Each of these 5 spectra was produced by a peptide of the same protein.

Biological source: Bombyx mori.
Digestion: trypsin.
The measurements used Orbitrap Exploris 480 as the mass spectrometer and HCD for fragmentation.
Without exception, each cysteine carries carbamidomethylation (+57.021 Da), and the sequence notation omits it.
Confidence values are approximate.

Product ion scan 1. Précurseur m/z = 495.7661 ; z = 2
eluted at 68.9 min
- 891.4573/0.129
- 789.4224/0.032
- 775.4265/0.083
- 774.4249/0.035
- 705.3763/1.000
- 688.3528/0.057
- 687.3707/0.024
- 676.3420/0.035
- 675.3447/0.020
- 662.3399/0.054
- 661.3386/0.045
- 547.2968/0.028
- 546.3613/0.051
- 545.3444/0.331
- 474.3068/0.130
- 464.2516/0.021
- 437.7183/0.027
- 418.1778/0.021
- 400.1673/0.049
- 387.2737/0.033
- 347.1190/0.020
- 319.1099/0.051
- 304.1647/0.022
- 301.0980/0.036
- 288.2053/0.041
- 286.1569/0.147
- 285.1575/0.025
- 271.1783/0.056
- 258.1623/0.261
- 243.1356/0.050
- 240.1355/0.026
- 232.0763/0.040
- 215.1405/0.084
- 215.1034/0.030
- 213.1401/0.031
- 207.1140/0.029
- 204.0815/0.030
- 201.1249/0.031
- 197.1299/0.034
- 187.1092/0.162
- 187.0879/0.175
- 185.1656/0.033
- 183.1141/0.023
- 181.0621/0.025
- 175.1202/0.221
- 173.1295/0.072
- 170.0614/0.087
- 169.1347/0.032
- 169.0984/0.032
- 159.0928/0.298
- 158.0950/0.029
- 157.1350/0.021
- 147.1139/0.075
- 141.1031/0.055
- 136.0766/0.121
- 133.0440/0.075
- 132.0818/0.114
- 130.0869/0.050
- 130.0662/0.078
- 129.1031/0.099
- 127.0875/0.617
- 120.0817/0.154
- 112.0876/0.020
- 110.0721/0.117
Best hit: VWCASVLR
Chance of being right: 99%
Fragment assignments:
112.09	imm R-NH3
133.04	imm C(cam)
158.10	y1-NH3
159.09	imm W
169.10	internal SV-H2O
175.12	y1
187.11	internal SV
204.08	internal CA-CO
232.08	internal CA
258.16	a2
271.18	y2-NH3
286.16	b2
288.21	y2
301.10	internal CAS-H2O
319.11	internal CAS
347.12	internal WC
387.27	y3
418.18	internal CASV
437.72	y7-NH3++
474.31	y4
545.34	y5
687.37	y6-H2O
688.35	y6-NH3
705.38	y6
891.46	y7

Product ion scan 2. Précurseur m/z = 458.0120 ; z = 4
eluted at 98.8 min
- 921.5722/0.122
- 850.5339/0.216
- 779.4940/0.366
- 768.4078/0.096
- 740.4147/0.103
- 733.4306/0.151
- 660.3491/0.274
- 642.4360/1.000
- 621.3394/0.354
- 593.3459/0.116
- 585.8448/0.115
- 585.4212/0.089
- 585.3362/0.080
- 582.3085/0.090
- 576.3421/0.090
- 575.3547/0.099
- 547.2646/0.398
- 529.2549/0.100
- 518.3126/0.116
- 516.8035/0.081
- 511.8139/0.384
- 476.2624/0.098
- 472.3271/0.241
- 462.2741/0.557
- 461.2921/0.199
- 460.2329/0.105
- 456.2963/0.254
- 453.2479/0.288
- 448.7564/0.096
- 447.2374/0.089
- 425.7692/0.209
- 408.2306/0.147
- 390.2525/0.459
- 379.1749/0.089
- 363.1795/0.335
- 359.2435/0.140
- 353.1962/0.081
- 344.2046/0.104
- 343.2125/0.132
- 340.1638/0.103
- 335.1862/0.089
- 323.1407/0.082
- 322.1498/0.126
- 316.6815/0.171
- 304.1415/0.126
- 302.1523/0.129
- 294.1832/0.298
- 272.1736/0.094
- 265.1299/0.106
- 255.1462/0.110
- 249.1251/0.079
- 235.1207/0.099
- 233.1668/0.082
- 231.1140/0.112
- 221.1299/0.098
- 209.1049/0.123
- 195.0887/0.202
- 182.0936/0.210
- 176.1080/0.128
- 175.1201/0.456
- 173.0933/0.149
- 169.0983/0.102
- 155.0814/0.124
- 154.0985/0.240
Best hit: SPHGPALFTAAHGLLALR
Chance of being right: 99%
Fragment assignments:
155.08	internal GP
169.10	internal PA
173.09	internal TA
175.12	y1
195.09	internal HG
209.10	internal AH
221.13	internal FT-CO
231.11	internal FT-H2O
235.12	internal PH
249.13	internal FT
265.13	b6-H2O++
304.14	b3-H2O
322.15	b3
359.24	y3
363.18	internal HGPA
379.17	b4
390.25	y7++
425.77	y8++
453.25	b14+++
460.23	internal PHGPA
461.29	y9++
472.33	y4
511.81	y10++
529.25	b6-H2O
547.26	b6
576.34	y11-H2O++
585.34	y11++
585.42	y5
642.44	y6
660.35	b7
779.49	y7
850.53	y8
921.57	y9

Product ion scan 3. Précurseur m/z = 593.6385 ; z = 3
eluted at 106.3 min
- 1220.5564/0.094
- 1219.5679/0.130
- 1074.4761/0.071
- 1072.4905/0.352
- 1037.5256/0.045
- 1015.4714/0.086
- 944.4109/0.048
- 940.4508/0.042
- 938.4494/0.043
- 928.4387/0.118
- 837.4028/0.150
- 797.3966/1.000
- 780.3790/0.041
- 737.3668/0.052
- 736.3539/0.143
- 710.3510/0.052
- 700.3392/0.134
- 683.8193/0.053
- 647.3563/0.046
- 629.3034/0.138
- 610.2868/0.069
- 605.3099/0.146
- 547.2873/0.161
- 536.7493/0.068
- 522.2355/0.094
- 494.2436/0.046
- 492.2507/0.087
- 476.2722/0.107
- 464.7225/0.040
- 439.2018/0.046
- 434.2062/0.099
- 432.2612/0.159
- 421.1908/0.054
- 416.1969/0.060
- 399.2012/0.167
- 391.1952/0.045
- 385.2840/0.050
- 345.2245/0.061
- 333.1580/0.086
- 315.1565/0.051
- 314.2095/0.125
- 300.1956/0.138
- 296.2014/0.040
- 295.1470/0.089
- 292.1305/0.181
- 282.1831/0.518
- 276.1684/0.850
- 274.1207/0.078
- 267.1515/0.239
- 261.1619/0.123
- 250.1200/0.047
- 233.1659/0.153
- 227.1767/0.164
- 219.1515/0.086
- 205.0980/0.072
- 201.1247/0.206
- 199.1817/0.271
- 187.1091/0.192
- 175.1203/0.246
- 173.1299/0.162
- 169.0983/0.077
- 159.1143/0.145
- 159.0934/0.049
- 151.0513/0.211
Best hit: VSLLFFGSMPAHTDTR
Chance of being right: 99%
Fragment assignments:
159.11	a2
169.10	b2-H2O
173.13	internal SL-CO
175.12	y1
187.11	b2
199.18	internal LL-CO
201.12	internal SL
205.10	internal FG
227.18	internal LL
233.17	internal LF-CO
261.16	internal LF
267.15	internal FF-CO
274.12	internal FGS-H2O
276.17	y2
282.18	b3-H2O
292.13	internal FGS
295.15	internal FF
296.20	internal SLL-H2O
300.20	b3
314.21	internal SLL
315.16	y5++
391.20	y3
399.20	y7++
439.20	internal FFGS
464.72	y8++
522.24	internal PAHTD
536.75	y10++
610.29	y11++
629.30	y5
683.82	y12++
700.34	y6
797.40	y7
928.44	y8
1015.47	y9
1072.49	y10
1219.57	y11

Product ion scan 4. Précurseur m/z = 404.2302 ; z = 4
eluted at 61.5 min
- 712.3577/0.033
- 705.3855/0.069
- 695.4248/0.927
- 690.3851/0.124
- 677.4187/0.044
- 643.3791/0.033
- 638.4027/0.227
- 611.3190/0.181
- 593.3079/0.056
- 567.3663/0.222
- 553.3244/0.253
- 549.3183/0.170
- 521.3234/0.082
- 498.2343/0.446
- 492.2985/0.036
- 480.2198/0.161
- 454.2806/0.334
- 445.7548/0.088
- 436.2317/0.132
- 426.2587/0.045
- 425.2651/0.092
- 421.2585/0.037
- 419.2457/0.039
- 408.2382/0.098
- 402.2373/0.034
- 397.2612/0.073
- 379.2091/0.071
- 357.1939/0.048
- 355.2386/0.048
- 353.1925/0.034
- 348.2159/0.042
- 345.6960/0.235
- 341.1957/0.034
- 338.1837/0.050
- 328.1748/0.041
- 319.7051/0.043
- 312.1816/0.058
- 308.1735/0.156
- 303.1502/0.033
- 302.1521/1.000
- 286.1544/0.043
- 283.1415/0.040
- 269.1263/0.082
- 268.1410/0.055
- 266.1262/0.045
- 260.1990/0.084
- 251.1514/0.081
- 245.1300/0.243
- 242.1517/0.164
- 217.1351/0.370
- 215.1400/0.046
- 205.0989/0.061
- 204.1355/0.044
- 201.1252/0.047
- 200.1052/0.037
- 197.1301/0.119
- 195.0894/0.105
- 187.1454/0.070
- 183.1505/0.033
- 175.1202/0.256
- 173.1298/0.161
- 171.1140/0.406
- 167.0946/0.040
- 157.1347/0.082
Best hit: ERPDLLSLHQLHR
Chance of being right: 99%
Fragment assignments:
175.12	y1
268.14	b2-H2O
269.13	b2-NH3
286.15	b2
312.18	y2
338.18	internal SLH
345.70	y5++
379.21	internal LHQ
402.24	y6++
408.24	y3-NH3
425.27	y3
445.75	y7++
480.22	b4-H2O
492.30	internal LHQL
498.23	b4
553.32	y4
593.31	b5-H2O
611.32	b5
690.39	y5

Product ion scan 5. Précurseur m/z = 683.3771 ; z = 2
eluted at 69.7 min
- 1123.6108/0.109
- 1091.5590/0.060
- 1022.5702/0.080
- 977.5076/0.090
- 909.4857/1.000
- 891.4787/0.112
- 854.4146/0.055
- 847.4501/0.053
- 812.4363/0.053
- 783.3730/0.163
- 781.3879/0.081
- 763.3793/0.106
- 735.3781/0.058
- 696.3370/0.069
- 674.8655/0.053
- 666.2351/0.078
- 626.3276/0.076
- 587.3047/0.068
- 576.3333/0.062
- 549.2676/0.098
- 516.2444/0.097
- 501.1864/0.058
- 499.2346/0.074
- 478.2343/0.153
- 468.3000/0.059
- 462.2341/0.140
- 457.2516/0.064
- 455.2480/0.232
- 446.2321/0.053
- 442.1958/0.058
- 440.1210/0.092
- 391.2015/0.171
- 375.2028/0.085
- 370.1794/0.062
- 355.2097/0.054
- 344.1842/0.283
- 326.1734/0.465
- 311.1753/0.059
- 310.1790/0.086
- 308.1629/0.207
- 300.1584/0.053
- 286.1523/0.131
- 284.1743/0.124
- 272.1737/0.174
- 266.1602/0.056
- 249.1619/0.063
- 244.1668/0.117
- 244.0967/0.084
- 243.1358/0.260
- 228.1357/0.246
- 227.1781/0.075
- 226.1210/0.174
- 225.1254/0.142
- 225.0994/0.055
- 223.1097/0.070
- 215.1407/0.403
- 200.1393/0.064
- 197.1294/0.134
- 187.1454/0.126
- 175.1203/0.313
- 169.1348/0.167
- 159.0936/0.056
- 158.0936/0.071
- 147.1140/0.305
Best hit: ELTLPQTDLAHK
Chance of being right: 99%
Fragment assignments:
147.11	y1
215.14	a2
225.13	b2-H2O
226.12	internal PQ
243.14	b2
284.17	y2
300.16	internal DLA
326.17	b3-H2O
344.18	b3
355.21	y3
442.20	internal PQTD
455.25	y8++
468.30	y4
674.87	precursor-NH3++
812.44	y7
891.48	y8-H2O
909.49	y8
1022.57	y9
1123.61	y10

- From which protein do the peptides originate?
  Nucleoporin Nup133/Nup155-like N-terminal domain-containing protein (A0A8R2R3M0).

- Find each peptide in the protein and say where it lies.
  ELTLPQTDLAHK (124-135), VSLLFFGSMPAHTDTR (238-253), SPHGPALFTAAHGLLALR (417-434), ERPDLLSLHQLHR (865-877), VWCASVLR (1000-1007).

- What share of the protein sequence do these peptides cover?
  The peptides include 67 of the 1090 residues of the protein (6%).